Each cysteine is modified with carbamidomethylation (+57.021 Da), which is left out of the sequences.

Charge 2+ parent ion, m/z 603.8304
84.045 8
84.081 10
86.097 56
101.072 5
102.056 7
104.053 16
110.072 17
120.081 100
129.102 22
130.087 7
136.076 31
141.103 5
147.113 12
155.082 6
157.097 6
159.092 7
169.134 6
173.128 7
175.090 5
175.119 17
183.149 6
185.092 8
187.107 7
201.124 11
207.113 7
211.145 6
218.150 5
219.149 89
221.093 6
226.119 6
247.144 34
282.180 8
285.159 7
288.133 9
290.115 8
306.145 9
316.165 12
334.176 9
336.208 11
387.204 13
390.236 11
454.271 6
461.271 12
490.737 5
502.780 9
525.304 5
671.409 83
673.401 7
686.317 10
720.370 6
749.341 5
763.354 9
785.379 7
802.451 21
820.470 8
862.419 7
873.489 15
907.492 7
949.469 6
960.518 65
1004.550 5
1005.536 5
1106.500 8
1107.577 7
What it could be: {"VFSAMPIATAAK": "99%"}
Theoretical neutral mass: 1205.6478 Da
Precursor error: -1.3 ppm
Backbone bonds with an ion: 9 of 11
Precursor neutral mass: 1205.646 Da
Fragment ions: 120.081 [imm(F)]; 219.149 [a2]; 671.409 [y7]; 960.518 [y10]; 86.097 [imm(L/I)]; 247.144 [b2]; 129.102 [y1-H2O]; 802.451 [y8]; 104.053 [imm(M)]; 873.489 [y9]; 387.204 [b4-H2O]; 461.271 [y5]; 147.113 [y1]; 316.165 [b3-H2O]; 390.236 [y4]; 201.124 [y2-NH3]; 336.208 [y7^2]; 84.081 [imm(K-NH3)]; 306.145 [int FSA]; 334.176 [b3]; 288.133 [int FSA-H2O]; 290.115 [int SAM]; 282.180 [int PIA]; 1107.577 [y11]; 130.087 [y1-NH3]; 183.149 [int PI-CO]; 211.145 [int PI]; 218.150 [y2]; 525.304 [int PIATAA]

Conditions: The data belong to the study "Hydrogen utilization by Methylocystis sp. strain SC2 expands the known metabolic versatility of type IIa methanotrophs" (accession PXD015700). The sample comes from Methylocystis hydrogenophila. Experimental condition: strain: SC2; material: cells. Proteins were digested with trypsin. Acquisition instrument: Q Exactive.